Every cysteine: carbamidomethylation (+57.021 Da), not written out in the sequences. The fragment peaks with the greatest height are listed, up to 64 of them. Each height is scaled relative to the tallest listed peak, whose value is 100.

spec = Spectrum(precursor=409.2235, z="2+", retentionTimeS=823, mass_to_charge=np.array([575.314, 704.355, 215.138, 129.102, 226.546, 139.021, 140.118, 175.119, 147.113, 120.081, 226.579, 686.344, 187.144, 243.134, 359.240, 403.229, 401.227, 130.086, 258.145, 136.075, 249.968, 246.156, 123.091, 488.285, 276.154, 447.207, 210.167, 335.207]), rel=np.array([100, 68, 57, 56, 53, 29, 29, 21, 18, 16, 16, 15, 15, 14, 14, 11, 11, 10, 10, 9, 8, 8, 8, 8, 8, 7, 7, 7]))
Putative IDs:
1. LESEIAR (45%)
2. IESELAR (45%)
Neutral mass: 816.432 Da
Peaks accounted for for the leading candidate:
175.119: y(1)
215.138: a(2)
243.134: b(2)
246.156: y(2)
359.240: y(3)
488.285: y(4)
575.314: y(5)
686.344: y(6)-H2O
704.355: y(6)

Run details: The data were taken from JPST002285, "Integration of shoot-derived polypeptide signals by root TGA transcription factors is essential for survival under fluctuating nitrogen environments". The sample was taken from Arabidopsis thaliana. Digest: trypsin. The instrument was Orbitrap Exploris 480, and the fragmentation method was HCD.